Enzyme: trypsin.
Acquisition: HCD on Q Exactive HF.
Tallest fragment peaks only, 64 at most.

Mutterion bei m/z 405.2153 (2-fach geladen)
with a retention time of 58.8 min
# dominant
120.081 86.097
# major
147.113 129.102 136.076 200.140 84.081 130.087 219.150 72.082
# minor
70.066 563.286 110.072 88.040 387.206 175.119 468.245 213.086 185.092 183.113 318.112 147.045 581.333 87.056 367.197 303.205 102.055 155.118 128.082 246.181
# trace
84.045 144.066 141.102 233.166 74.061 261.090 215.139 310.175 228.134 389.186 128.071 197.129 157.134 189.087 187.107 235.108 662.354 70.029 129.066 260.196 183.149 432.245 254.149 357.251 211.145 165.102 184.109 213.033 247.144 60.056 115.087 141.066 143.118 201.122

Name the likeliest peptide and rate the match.
FVMEGVK
Assignment confidence: 99%
Lower-ranked matches: none found

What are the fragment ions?
120.08 -> imm. F, 147.11 -> y1, 129.10 -> y1-H2O, 84.08 -> imm. K-NH3, 130.09 -> y1-NH3, 219.15 -> a2, 72.08 -> imm. V, 563.29 -> y5, 318.11 -> int. MEG, 303.21 -> y3, 102.06 -> imm. E, 246.18 -> y2, 84.05 -> imm. E-H2O, 662.35 -> y6, 432.25 -> y4, 247.14 -> b2

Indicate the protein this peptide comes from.
Sec1 family domain-containing protein 1 (SCFD1, Q8WVM8, Homo sapiens), residues 530 to 536 (not unique: other genes encoding it, 1).

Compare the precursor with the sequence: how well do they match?
Calculation gives m/z 405.2149, hence an error of +0.9 ppm.

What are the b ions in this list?
b2.